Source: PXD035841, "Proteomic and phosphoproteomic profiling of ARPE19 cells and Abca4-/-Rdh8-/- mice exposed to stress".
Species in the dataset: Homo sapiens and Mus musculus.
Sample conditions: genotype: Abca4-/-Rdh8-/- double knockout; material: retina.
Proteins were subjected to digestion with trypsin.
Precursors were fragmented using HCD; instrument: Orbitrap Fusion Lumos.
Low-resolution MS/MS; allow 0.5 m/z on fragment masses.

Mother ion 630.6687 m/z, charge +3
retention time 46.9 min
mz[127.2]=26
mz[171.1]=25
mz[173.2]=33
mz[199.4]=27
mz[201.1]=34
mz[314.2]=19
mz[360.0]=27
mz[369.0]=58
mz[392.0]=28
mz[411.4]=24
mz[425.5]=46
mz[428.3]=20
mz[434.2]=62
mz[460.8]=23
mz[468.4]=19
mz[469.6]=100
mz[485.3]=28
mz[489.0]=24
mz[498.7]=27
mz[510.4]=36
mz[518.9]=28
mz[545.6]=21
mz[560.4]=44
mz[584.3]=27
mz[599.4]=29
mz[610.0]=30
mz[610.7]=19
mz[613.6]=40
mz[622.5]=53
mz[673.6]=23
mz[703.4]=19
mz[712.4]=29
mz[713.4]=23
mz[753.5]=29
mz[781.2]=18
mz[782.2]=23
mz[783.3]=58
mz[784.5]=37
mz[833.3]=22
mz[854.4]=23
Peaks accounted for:
469.6 b8^2+ or y12^3+
434.2 b7^2+
783.3 y6
784.5 y6 13C
753.5 b6
712.4 y5
518.9 b9^2+
485.3 b4
584.3 y4
854.4 y7
545.6 b10-18^2+ or y14^3+
703.4 y12^2+
Sequence: QKLDPK(+43.01)IAVAAQNC(+57.02)YK 80%